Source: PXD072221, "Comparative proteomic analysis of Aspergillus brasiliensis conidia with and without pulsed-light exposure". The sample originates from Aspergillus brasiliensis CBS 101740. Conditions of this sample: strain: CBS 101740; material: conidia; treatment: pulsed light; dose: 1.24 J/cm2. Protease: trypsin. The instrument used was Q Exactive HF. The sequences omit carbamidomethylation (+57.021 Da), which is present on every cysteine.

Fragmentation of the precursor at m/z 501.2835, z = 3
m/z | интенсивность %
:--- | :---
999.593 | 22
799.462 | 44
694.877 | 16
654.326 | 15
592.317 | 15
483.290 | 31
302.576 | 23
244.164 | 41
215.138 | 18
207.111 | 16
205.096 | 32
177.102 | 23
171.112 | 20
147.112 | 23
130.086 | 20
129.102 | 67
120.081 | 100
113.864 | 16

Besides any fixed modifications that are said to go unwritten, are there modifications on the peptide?
No, none to report.

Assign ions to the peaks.
147.112: y1 +K
244.164: y2 +P
483.290: y5 +PAA
799.462: y8 +STK
694.877: y14++
171.112: b2 +LG
129.102: y1-H2O
130.086: y1-NH3
177.102: int GF-CO
205.096: int GF
120.081: imm(F)

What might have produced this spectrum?
LGFGQTVSTKPAAPK
Estimated probability: 0.99

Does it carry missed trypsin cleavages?
None were missed.

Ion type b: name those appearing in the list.
b2.

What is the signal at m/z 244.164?
m/z 244.164 is identified as y2, representing the last 2 residues (PK), charge 1+.

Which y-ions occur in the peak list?
y1, y2, y5, y8 and y14.